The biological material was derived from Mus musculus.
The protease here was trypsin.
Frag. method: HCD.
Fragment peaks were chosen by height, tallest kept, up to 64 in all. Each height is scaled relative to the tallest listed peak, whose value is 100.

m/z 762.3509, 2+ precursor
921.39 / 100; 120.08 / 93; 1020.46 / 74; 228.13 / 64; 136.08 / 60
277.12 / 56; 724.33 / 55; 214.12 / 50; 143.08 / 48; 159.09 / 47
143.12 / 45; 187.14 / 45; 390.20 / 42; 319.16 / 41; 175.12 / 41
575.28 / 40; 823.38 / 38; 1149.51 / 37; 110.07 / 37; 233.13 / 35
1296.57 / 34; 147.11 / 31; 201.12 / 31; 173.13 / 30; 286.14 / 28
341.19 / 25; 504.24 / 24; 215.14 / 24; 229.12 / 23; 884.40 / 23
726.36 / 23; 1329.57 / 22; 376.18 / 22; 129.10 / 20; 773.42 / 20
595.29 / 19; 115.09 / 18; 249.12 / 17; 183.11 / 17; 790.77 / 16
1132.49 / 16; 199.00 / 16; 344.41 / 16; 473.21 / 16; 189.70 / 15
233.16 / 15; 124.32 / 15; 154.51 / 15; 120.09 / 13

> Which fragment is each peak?
120.08 → imm F
129.10 → y1-H2O
147.11 → y1
159.09 → imm W
228.13 → b3
319.16 → y3
376.18 → internal FEV
390.20 → y4
504.24 → b5
575.28 → y6
921.39 → y8
1020.46 → y9
1132.49 → y10-NH3
1149.51 → y10
1296.57 → y11

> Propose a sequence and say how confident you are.
GGIFEVC(+57.02)WNAAGDK
Certainty: 99%
Alternative assignments: -

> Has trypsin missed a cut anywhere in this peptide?
Zero missed sites.

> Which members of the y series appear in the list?
y1, y3, y4, y6, y8, y9, y10 and y11.

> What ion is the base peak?
m/z 921.39: y8, the last 8 residues (CWNAAGDK), charge 1+.

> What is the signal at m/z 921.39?
m/z 921.39, ion y8, the last 8 residues (CWNAAGDK), charge 1+.